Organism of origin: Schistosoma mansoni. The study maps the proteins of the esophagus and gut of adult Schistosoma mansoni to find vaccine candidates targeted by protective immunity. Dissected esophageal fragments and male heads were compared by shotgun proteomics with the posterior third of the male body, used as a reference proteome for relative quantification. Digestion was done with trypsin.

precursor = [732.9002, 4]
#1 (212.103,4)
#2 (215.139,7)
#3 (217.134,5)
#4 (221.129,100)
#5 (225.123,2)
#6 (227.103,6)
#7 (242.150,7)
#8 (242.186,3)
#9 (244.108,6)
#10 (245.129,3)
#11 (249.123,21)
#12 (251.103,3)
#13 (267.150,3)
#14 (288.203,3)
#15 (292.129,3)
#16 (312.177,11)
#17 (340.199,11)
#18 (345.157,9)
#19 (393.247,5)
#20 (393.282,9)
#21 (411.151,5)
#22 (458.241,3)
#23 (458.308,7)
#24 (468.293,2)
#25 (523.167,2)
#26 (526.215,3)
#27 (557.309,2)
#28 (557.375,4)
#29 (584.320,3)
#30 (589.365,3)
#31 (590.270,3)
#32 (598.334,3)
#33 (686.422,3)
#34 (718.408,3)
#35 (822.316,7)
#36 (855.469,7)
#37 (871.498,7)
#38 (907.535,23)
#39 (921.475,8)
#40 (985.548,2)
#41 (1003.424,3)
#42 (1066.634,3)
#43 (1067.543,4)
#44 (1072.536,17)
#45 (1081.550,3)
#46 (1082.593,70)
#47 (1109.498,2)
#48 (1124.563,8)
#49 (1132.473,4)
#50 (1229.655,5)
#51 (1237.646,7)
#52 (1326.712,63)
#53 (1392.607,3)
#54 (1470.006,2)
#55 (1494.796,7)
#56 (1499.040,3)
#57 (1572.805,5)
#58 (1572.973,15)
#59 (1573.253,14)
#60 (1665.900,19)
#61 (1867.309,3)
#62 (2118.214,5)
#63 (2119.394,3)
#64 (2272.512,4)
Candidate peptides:
1. TFTSTGWIQIKPGGKPFPNGQEVGILR 90%
Modifications: none; Mass error: +2.0 ppm; Matched intensity: 61%; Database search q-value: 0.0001; Source protein: Coatomer subunit delta (A0A5K4F7M2); Precursor neutral mass: 2927.572 Da
Identified fragments: int. PN at 212.103, int. PF-CO at 217.134, a(2) at 221.129, int. IQ at 242.150, int. IK at 242.186, int. GW at 244.108, int. PF at 245.129, b(2) at 249.123, y(2) at 288.203, int. KPGG at 340.199, int. TGW at 345.157, int. TGWI at 458.241, y(4) at 458.308, y(5) at 557.375, int. PGGKPF at 584.320, y(6) at 686.422, y(8) at 871.498, y(9) at 985.548, y(10) at 1082.593, y(11) at 1229.655, y(12) at 1326.712, y(14)-NH3 at 1494.796, y(16) at 1665.900